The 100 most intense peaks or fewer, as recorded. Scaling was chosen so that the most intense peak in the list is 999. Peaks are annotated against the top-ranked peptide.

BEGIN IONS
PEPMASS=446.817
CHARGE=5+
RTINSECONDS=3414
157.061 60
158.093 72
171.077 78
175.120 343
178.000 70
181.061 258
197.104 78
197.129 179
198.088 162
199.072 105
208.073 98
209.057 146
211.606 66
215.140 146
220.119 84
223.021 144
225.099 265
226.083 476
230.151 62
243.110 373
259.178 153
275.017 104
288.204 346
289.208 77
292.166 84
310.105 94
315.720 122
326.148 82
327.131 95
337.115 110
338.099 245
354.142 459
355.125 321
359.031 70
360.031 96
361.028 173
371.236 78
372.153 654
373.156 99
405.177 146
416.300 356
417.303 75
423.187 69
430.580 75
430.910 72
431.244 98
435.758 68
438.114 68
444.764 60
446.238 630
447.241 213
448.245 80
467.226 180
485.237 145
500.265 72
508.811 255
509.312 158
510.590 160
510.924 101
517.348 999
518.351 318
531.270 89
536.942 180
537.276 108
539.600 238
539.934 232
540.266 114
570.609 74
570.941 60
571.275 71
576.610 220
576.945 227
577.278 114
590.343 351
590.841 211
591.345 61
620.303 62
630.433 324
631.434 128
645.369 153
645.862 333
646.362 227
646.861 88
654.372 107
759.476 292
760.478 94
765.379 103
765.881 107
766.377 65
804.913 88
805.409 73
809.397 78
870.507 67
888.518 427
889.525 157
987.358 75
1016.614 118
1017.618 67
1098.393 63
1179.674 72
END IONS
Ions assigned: 175.12 -> y1 | 288.20 -> y2 | 416.30 -> y3 | 517.35 -> y4 | 259.18 -> y4^2 | 630.43 -> y5 | 315.72 -> y5^2 | 759.48 -> y6 | 888.52 -> y7 | 444.76 -> y7^2 | 1016.61 -> y8 | 508.81 -> y8^2 | 1179.67 -> y9 | 590.34 -> y9^2 | 654.37 -> y10^2 | 765.38 -> y11^2 | 510.59 -> y11^3 | 539.60 -> y12^3 | 620.30 -> y14^3 | 243.11 -> b2 | 372.15 -> b3 | 485.24 -> b4 | 158.09 -> y1-NH3 | 371.24 -> y6-H2O^2 | 870.51 -> y7-H2O | 435.76 -> y7-H2O^2 | 645.37 -> y10-H2O^2 | 645.86 -> y10-NH3^2 | 225.10 -> b2-H2O | 226.08 -> b2-NH3 | 354.14 -> b3-H2O | 355.13 -> b3-NH3 | 467.23 -> b4-H2O | 197.13 -> int(IT-H2O) | 215.14 -> int(IT) | 230.15 -> int(TK) | 292.17 -> int(YK) | 438.11 -> int(SC(+119.00)Q) | 289.21 -> y2+i | 373.16 -> b3+i | 417.30 -> y3+i | 509.31 -> y8^2+i | 510.92 -> y11^3+i | 518.35 -> y4+i | 539.93 -> y12^3+i | 540.27 -> y12^3+2i | 590.84 -> y9^2+i | 591.35 -> y9^2+2i | 631.43 -> y5+i | 646.36 -> y10-NH3^2+i | 646.86 -> y10-NH3^2+2i | 760.48 -> y6+i | 765.88 -> y11^2+i | 766.38 -> y11^2+2i | 889.53 -> y7+i | 1017.62 -> y8+i
Putative peptide: QNELESC(+119.00)QYKEEITKLR - good
Chemical formula: C92H152N26O34S2
Matched intensity: 68%
Precursor neutral mass: 2229.049 Da
Stretches of unproven order: Q1-N2

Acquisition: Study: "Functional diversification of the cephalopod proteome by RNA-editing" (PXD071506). The study's record names Homo sapiens and Doryteuthis pealeii. The peptides result from digestion with trypsin. Instrument: Orbitrap Exploris 480 (fragmentation by HCD).